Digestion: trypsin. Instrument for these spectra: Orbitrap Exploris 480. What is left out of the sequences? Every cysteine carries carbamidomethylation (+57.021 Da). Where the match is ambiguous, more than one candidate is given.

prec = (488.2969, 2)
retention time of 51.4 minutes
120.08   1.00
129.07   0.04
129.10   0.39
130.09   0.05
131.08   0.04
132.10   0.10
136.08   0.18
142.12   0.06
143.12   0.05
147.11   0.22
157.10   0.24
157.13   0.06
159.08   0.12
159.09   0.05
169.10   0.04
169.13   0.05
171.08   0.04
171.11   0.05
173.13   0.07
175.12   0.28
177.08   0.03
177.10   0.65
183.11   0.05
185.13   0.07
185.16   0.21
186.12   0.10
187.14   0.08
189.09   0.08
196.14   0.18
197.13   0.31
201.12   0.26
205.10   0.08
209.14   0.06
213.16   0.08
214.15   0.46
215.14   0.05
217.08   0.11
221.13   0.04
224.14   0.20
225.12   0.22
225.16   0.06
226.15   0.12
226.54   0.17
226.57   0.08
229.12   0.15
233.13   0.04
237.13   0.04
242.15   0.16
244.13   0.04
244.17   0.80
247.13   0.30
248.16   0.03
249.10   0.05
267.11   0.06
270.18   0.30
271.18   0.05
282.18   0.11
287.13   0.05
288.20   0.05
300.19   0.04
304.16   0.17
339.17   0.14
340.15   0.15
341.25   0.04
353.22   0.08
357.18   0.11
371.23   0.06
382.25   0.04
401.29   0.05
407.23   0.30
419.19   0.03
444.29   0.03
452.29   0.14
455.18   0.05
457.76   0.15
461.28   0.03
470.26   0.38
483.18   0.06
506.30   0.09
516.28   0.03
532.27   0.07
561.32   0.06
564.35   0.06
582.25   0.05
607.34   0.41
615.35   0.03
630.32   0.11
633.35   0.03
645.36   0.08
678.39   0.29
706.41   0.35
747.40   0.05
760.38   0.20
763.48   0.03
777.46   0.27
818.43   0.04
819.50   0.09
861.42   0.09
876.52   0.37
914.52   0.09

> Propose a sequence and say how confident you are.
VGLVTVYPK (high, 99%)

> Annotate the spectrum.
[(244.17, "y(2)"), (607.34, "y(5)"), (129.10, "a(2)"), (876.52, "y(8)"), (706.41, "y(6)"), (270.18, "b(3)"), (407.23, "y(3)"), (157.10, "b(2)"), (147.11, "y(1)"), (136.08, "immonium Y"), (452.29, "b(5)-H2O"), (226.15, "y(2)-H2O"), (282.18, "internal-VTV-H2O"), (506.30, "y(4)"), (819.50, "y(7)"), (130.09, "y(1)-NH3"), (300.19, "internal-VTV")]
Looks chimeric with: GFSEEHVNYLIR (3+), giving y(1) 175.12, b(2) 205.10, y(2) 288.20, y(3) 401.29, y(4) 564.35, y(5) 678.39, y(6) 777.46, y(7) 914.52